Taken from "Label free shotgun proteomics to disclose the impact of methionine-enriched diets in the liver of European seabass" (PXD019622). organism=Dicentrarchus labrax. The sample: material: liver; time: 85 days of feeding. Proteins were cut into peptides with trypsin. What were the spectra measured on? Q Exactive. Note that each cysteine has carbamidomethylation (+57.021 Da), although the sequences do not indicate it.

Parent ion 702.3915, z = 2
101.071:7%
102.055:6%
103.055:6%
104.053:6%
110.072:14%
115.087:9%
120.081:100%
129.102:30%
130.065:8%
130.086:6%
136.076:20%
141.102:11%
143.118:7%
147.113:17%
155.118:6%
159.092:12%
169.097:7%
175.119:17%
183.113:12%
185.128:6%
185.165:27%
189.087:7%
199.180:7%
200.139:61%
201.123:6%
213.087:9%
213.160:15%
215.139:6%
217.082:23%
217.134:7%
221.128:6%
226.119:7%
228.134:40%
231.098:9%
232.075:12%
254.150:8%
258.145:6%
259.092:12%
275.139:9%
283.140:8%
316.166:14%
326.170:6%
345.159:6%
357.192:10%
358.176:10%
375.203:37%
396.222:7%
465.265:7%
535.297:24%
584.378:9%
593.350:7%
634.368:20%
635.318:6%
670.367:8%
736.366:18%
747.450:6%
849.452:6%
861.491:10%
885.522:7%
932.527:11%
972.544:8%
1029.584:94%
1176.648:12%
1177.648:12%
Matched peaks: Imm-F at 120.081, internal-PA-CO at 141.102, internal-PA at 169.097, y1 at 175.119, internal-LV-CO at 185.165, a2 at 200.139, internal-LV at 213.160, b2 at 228.134, internal-PAN at 283.140, internal-FPA at 316.166, b3-H2O at 357.192, b3-NH3 at 358.176, b3 at 375.203, internal-PANL at 396.222, y5 at 535.297, y6 at 634.368, y7 at 747.450, y8 at 861.491, y9 at 932.527, y10 at 1029.584, y11 at 1176.648, y11+i at 1177.648
Proposed peptide: NLFPANLVAAAFR (99%)
PTMs: none | Chemical formula: C66H102N18O16 | Cleavages seen: 8 of 12 | Source protein: Amino acid transporter (A0A8P4G1H3) | Protein positions: 260-272 | Species: Dicentrarchus labrax | Stretches of unproven order: N1-L2, A9-F12